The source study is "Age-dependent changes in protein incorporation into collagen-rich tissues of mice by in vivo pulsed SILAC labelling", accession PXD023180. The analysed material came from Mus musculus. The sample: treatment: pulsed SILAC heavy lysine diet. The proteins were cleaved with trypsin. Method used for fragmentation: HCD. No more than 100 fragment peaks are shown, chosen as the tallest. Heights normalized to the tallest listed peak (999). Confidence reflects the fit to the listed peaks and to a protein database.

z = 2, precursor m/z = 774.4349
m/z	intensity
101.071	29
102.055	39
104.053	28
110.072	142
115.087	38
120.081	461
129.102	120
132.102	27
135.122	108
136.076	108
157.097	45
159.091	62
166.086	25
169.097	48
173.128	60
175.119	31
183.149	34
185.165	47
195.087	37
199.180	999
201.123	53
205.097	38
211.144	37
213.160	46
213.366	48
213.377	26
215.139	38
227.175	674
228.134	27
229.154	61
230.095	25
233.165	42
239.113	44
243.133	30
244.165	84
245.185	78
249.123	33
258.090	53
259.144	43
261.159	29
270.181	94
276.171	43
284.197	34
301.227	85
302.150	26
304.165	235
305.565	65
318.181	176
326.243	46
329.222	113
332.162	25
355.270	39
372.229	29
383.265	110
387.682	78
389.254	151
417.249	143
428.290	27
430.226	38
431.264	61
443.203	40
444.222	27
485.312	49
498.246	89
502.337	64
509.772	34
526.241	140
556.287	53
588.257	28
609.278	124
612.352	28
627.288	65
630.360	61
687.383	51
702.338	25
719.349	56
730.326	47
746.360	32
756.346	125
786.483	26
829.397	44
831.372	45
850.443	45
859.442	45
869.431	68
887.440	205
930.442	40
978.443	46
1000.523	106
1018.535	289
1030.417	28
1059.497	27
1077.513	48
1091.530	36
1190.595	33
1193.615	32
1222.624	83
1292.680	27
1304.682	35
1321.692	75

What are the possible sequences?
LIVGFPAYGHTFIL
Confidence in the match: near certain

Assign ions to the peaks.
Imm-H at 110.072, Imm-F at 120.081, int(VG-CO) at 129.102, y(1) at 132.102, Imm-Y at 136.076, int(VG) at 157.097, int(PA) at 169.097, int(IV-CO) at 185.165, int(GH) at 195.087, a(2) at 199.180, int(GF) at 205.097, int(IV) at 213.160, b(2) at 227.175, int(FI-CO) at 233.165, int(HT) at 239.113, y(2) at 245.185, int(TF) at 249.123, int(FI) at 261.159, int(IVG) at 270.181, int(GFP) at 302.150, int(VGF) at 304.165, b(3) at 326.243, int(PAY) at 332.162, a(4) at 355.270, b(4) at 383.265, int(IVGF) at 417.249, int(GHTF) at 443.203, y(9)++ at 509.772, int(PAYGH) at 526.241, y(5)-H2O at 612.352, int(PAYGHT) at 627.288, y(5) at 630.360, y(6) at 687.383, y(7) at 850.443, y(9)-H2O at 1000.523, y(9) at 1018.535, y(11) at 1222.624, y(12) at 1321.692

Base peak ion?
The peak at m/z 199.180 is a(2): the first 2 residues (LI), charge 1+, minus CO.

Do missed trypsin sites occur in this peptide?
Count: 0.

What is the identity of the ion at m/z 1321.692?
Ion: y(12). m/z: 1321.692. Corresponds to the last 12 residues (VGFPAYGHTFIL), charge 1+.

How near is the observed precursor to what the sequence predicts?
The theoretical value, m/z 774.4347, yields a relative error of +0.3 ppm.